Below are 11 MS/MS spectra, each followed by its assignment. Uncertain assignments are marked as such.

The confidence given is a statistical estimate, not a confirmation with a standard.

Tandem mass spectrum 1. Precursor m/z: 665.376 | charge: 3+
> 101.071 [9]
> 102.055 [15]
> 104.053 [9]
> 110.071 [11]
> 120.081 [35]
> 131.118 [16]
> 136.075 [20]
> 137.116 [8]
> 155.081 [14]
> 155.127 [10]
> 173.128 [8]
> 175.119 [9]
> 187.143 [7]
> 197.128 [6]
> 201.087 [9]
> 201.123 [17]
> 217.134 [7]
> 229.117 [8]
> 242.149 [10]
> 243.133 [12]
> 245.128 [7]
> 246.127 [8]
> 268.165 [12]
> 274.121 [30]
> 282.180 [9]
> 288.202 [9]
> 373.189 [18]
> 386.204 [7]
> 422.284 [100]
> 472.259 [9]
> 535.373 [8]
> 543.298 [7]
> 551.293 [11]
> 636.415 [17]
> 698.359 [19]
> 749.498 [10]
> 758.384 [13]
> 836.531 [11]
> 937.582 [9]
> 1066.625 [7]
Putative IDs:
1. LC(cam)VVATNVAETSLTIPGIK(+8) - confident
Bonds covered: 13 of 18
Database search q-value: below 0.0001
Source protein: Probable ATP-dependent RNA helicase DHX37 (DHX37, Q8IY37)
Position in protein: 615-633
Species: Homo sapiens
Ions assigned: 422.28 y4, 274.12 b2, 373.19 b3, 201.12 int(SL), 636.42 y6, 102.06 immonium E, 155.08 int(PG), 758.38 b7, 268.17 int(IPG), 836.53 y8, 749.50 y7, 155.13 y1, 937.58 y9, 201.09 int(AE), 472.26 b4, 173.13 int(SL-CO), 137.12 y1-H2O, 246.13 a2, 535.37 y5, 386.20 int(VATN), 543.30 b5, 1066.63 y10

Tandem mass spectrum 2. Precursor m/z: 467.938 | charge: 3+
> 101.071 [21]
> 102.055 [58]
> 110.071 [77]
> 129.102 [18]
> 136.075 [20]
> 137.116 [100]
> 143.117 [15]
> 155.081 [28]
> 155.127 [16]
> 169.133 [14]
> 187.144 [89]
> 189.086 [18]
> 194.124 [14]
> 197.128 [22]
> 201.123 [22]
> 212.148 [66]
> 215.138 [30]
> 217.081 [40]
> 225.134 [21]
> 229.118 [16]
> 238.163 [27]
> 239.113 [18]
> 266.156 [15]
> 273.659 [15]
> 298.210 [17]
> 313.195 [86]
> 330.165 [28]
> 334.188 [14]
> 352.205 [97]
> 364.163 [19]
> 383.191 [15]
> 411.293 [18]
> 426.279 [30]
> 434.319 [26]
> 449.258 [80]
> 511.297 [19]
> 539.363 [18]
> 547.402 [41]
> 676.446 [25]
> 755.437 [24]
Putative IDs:
1. TLHTC(cam)LELLR(+10)K(+8) - confident
Bonds covered: 5 of 10
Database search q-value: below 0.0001
Source protein: Double-strand break repair protein MRE11 (MRE11, P49959)
Position in protein: 71-81
Species: Homo sapiens
Ions assigned: 137.12 y1-H2O, 187.14 a2, 110.07 immonium H, 102.06 immonium E, 547.40 y4, 215.14 b2, 434.32 y3, 676.45 y5, 197.13 b2-H2O, 155.13 y1, 334.19 b3-H2O

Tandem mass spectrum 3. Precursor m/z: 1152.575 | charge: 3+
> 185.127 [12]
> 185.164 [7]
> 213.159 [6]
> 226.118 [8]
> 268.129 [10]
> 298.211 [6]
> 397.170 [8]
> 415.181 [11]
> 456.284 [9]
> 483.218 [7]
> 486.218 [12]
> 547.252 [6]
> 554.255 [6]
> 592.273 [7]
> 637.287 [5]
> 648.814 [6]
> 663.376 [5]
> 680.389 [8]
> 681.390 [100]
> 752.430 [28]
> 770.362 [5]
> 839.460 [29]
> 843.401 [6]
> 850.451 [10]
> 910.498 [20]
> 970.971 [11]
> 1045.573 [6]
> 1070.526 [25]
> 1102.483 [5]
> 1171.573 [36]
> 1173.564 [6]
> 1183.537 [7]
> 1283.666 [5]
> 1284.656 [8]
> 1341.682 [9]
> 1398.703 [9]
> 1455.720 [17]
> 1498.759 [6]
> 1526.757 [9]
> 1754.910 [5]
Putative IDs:
1. SGLNQNLTLKSQYERALQDLADLLET(ph)GQEK - doubtful
Ions assigned: 1526.76 b27++, 592.27 y10++, 1183.54 y10, 648.81 y11++, 770.36 y13++

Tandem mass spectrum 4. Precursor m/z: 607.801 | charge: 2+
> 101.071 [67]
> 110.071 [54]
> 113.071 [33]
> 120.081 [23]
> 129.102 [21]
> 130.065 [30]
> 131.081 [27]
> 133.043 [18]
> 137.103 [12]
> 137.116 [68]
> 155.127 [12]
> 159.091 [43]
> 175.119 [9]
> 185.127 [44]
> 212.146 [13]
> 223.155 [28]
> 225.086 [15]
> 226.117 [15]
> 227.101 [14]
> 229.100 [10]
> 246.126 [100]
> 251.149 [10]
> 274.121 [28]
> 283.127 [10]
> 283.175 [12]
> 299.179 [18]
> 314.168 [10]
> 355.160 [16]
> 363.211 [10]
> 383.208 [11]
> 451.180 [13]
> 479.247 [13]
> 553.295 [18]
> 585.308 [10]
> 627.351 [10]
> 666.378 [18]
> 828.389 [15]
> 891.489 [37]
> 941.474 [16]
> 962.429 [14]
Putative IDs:
1. C(cam)LLNETTNNK(+8) - leaning
Ions assigned: 246.13 a2, 137.12 y1-H2O, 274.12 b2, 133.04 a1, 941.47 y8, 828.39 y7, 155.13 y1, 383.21 y3, 585.31 y5

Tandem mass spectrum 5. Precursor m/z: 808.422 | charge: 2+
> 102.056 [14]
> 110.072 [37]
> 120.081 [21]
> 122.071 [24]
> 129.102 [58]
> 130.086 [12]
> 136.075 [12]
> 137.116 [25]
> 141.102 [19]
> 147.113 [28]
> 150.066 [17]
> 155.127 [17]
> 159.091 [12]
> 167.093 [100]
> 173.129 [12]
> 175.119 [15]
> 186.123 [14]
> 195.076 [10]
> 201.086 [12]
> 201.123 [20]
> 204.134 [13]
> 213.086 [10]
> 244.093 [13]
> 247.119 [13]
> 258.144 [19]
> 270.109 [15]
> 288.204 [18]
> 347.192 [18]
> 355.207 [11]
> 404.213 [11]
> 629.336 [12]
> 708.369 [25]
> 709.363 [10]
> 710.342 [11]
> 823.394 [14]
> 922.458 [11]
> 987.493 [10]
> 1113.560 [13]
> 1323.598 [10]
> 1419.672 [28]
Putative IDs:
1. KGGSWIQEINVAE(cam)K - doubtful
2. KGGSWIQE(cam)INVAEK - doubtful
Ions assigned for the leading candidate: 129.10 y1-H2O, 147.11 y1, 186.12 b2, 102.06 immonium E, 1113.56 b10, 130.09 y1-NH3, 159.09 immonium W, 629.34 b6, 404.21 y3, 987.49 y8

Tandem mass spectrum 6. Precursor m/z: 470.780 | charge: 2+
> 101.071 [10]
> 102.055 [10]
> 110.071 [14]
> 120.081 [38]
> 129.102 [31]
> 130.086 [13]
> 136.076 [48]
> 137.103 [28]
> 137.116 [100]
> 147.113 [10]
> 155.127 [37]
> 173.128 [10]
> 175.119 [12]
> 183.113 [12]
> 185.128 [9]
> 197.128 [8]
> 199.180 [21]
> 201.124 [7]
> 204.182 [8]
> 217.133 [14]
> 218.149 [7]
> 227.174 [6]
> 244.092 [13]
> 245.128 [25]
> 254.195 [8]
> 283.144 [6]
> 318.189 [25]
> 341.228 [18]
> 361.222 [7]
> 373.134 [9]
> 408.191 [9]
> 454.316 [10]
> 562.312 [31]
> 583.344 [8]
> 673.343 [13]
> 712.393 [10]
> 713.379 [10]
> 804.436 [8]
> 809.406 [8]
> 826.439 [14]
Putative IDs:
1. K(+8)IEPFYK(+8) - fairly confident
Bonds covered: 4 of 6
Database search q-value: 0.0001
Source protein: Transducin beta-like protein 3 (TBL3, Q12788)
Position in protein: 20-26
Species: Homo sapiens
Ions assigned: 137.12 y1-H2O, 136.08 immonium Y, 120.08 immonium F, 155.13 y1, 562.31 y4, 318.19 y2, 673.34 y5-H2O, 102.06 immonium E, 408.19 int(PFY), 804.44 y6

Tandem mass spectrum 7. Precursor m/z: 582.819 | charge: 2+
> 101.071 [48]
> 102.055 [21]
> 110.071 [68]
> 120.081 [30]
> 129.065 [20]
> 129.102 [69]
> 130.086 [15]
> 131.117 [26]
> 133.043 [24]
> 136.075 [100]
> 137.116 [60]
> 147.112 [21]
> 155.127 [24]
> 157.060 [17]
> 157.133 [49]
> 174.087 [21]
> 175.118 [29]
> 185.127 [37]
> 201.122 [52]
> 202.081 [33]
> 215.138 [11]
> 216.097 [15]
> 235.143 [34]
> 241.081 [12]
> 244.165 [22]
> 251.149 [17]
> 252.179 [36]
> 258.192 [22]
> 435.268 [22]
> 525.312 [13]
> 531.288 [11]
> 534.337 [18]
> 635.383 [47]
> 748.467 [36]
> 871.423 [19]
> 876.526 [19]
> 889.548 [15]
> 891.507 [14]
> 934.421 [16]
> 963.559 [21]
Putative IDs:
1. NSSQLTVHLR(+10) - confident
Bonds covered: 7 of 9
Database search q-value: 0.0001
Source protein: Zinc finger protein 64 (ZFP64, Q9NTW7)
Species: Homo sapiens
Ions assigned: 110.07 immonium H, 101.07 immonium Q, 635.38 y5, 185.13 y1, 748.47 y6, 202.08 b2, 435.27 y3, 963.56 y8, 174.09 a2, 876.53 y7, 534.34 y4

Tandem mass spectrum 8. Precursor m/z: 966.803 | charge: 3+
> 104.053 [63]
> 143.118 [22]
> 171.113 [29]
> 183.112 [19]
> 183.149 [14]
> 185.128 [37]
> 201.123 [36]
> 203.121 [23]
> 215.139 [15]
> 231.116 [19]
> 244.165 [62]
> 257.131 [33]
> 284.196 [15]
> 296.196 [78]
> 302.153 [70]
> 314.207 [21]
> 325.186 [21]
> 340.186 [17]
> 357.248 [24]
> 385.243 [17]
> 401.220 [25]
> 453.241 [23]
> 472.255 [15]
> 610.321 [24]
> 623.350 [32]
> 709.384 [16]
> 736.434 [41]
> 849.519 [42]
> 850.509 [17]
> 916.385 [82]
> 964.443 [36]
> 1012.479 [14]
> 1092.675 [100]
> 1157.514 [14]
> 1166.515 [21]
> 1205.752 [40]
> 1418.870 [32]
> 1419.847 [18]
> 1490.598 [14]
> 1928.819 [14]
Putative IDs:
1. GIMVLAGDTLPIEVYC(cam)HLPVMC(cam)EDR(+10) - fairly confident
Bonds covered: 8 of 24
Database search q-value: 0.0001
Source protein: H/ACA ribonucleoprotein complex subunit 2 (NHP2, Q9NX24)
Position in protein: 77-101
Species: Homo sapiens
Ions assigned: 916.39 y7, 302.15 b3, 104.05 immonium M, 185.13 y1, 964.44 y15++, 171.11 b2, 401.22 b4, 143.12 a2, 1166.52 y9, 340.19 int(PIE), 284.20 int(VLA), 1157.51 y19++, 1012.48 y16-NH3++

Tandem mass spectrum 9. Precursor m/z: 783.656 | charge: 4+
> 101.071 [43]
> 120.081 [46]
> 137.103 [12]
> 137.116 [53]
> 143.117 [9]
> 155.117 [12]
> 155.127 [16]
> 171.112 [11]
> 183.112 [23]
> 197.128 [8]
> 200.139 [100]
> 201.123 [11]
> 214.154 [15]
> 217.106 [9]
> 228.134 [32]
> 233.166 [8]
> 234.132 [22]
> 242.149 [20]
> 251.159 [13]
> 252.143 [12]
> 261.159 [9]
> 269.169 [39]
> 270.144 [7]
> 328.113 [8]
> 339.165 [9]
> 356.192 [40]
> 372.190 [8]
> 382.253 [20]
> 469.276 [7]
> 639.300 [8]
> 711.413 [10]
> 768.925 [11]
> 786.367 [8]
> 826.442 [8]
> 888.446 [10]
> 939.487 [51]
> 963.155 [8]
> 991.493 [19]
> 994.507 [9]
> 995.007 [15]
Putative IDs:
1. NLQLFMENK(+8)QPEDDLFDR(+10)LNTGILNK(+8) - fairly confident
Bonds covered: 10 of 25
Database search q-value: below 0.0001
Source protein: DNA topoisomerase 1 (TOP1, P11387)
Position in protein: 550-575
Species: Homo sapiens
Ions assigned: 200.14 a2, 137.12 y1-H2O, 939.49 y16++, 120.08 immonium F, 101.07 immonium Q, 356.19 b3, 269.17 y2, 228.13 b2, 382.25 y3, 242.15 int(LQ), 155.13 y1, 214.15 int(LQ-CO), 995.01 y17-NH3++, 251.16 y2-H2O, 252.14 y2-NH3, 171.11 int(GI), 768.93 y13++, 888.45 y22+++, 711.41 y12++, 994.51 y17-H2O++, 339.17 b3-NH3, 261.16 int(LF), 143.12 int(GI-CO), 826.44 y14++, 233.17 int(LF-CO), 469.28 b4

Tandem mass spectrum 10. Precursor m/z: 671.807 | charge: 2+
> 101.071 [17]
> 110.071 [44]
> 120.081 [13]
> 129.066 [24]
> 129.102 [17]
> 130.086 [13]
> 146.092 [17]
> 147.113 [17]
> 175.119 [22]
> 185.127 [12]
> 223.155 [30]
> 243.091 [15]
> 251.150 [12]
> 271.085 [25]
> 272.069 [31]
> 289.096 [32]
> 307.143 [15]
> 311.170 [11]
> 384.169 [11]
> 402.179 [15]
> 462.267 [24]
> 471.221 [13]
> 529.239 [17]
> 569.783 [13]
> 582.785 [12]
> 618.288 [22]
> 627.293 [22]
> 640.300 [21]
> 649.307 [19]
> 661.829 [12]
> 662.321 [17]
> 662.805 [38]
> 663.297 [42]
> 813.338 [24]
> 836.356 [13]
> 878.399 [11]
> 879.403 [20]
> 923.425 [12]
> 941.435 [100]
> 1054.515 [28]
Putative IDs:
1. QC(cam)LPSLDLSC(cam)K with a sodium ion in place of a proton (+21.982 Da) (unlocalised) - fairly confident
Source protein: DNA-dependent protein kinase catalytic subunit (PRKDC, P78527)
Position in protein: 1498-1508
Species: Homo sapiens
Ions assigned: 941.44 y8, 663.30 parent-NH3++, 662.81 parent-H2O++, 289.10 b2, 272.07 b2-NH3, 1054.52 y9, 271.09 b2-H2O, 101.07 a1, 147.11 y1, 129.10 y1-H2O, 402.18 b3, 307.14 y2, 471.22 y8++, 130.09 y1-NH3, 836.36 b7, 923.43 y8-H2O, 384.17 b3-H2O

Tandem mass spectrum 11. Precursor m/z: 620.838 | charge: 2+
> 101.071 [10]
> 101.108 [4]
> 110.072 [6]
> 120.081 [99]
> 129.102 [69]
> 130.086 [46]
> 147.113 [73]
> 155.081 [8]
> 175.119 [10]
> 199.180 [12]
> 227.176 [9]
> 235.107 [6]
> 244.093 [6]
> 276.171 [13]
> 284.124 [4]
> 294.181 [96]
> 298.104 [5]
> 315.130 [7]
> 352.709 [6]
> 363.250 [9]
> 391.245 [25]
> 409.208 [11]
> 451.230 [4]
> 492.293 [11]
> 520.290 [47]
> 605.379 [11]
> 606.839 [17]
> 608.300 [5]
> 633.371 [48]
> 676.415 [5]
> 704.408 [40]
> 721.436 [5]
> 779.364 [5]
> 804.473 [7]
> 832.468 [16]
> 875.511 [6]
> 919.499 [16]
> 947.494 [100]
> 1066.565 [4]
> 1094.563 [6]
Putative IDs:
1. LVREIAQDFK plus a sodium ion in place of a proton (+21.982 Da), site not determined - fairly confident
Ions assigned: 947.49 b8, 120.08 immonium F, 294.18 y2, 147.11 y1, 129.10 y1-H2O, 633.37 b5, 520.29 b4, 130.09 y1-NH3, 704.41 b6, 919.50 a8, 832.47 b7, 276.17 y2-H2O, 409.21 y3, 492.29 a4, 605.38 a5, 101.07 immonium Q, 315.13 int(AQD), 804.47 a7, 244.09 int(QD), 1094.56 b9, 352.71 b6++, 608.30 y5, 676.42 a6, 1066.57 a9, 101.11 immonium K

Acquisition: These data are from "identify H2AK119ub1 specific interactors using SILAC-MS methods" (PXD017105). The sample was sourced from Homo sapiens. Conditions of this sample: strain: HEK293T; material: nuclear extract pull-down; extract: mononucleosome pull-down, in-gel digest; bait: H2AK119ub1 mononucleosome and unmodified H2A mononucleosome mixed. The enzyme used for digestion was trypsin. The peptide ions were fragmented by HCD; the mass spectrometer was Q Exactive.